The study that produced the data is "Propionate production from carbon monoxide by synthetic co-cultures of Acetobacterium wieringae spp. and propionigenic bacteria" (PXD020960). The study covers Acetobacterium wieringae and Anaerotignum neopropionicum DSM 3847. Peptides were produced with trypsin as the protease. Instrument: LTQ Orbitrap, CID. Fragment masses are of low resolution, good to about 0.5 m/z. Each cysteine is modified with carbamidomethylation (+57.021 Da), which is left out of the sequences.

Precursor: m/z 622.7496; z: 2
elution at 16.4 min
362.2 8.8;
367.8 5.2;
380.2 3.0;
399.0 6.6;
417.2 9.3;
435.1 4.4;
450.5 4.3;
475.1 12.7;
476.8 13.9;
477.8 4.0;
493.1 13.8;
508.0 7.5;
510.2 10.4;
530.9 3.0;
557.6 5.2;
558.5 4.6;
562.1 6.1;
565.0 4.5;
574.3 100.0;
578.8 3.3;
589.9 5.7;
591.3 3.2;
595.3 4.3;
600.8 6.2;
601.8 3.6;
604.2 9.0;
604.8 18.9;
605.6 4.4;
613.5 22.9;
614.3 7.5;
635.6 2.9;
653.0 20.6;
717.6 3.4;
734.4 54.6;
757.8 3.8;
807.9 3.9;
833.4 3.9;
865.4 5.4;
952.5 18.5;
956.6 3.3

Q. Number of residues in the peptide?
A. Peptide length = 10 residues.

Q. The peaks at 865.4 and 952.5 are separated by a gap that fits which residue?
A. Peak-to-peak difference 87.1; matches serine (S), residue mass 87.0.

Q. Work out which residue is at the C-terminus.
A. K = lysine.

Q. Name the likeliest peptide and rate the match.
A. EYSMCPSNEK
Estimated confidence: 99%

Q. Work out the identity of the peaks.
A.
mz,ion
574.3,y5
734.4,y6
367.8,y6²⁺
865.4,y7
952.5,y8
476.8,y8²⁺
380.2,b3
362.2,b3-H2O
493.1,b4-H2O
613.5,parent-H2O²⁺

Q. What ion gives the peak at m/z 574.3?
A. m/z 574.3 represents y5, namely the last 5 residues (PSNEK), charge 1+.

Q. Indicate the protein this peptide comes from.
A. Peptidylprolyl isomerase (LNN31_11690, A0ABY6HD82, Acetobacterium wieringae), residues 148 to 157; number of other genes with the same peptide: 1.

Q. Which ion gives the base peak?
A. m/z: 574.3 | Ion: y5 | Description: the last 5 residues (PSNEK), charge 1+